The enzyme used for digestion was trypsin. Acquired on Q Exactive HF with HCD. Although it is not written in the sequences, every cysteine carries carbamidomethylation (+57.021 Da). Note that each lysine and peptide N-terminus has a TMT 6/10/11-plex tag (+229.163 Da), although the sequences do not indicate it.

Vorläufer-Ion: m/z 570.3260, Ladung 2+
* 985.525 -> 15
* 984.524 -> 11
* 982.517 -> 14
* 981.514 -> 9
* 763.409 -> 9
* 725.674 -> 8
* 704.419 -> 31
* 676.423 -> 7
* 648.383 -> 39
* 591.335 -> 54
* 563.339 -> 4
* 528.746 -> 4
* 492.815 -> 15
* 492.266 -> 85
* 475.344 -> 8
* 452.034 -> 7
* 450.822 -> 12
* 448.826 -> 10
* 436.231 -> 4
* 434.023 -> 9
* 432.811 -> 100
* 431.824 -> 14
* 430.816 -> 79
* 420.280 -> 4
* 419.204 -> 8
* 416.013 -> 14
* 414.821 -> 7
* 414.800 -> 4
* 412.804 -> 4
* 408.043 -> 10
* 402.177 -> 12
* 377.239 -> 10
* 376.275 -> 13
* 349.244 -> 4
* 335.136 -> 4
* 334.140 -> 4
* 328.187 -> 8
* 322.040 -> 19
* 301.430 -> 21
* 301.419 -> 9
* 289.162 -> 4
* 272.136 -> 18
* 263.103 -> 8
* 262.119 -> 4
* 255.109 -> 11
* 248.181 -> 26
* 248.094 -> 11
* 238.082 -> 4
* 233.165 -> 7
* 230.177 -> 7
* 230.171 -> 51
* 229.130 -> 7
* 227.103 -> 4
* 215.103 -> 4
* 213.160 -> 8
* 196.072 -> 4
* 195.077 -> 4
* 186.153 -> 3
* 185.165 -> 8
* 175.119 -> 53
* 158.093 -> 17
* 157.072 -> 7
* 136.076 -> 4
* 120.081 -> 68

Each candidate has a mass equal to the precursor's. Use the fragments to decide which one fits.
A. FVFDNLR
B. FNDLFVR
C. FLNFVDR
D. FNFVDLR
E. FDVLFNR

E fits best.

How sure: very high, 99%
Annotated peaks: y(1) = 175.119, y(2) = 289.162, y(3) = 436.231, y(5) = 648.383, y(6) = 763.409, b(1) = 377.239, b(2) = 492.266, b(3) = 591.335, b(4) = 704.419, y(1)-NH3 = 158.093, y(2)-NH3 = 272.136, y(3)-NH3 = 419.204, a(1) = 349.244, a(3) = 563.339, a(4) = 676.423, int DVL = 328.187, immonium F = 120.081, cleaved tag = 230.171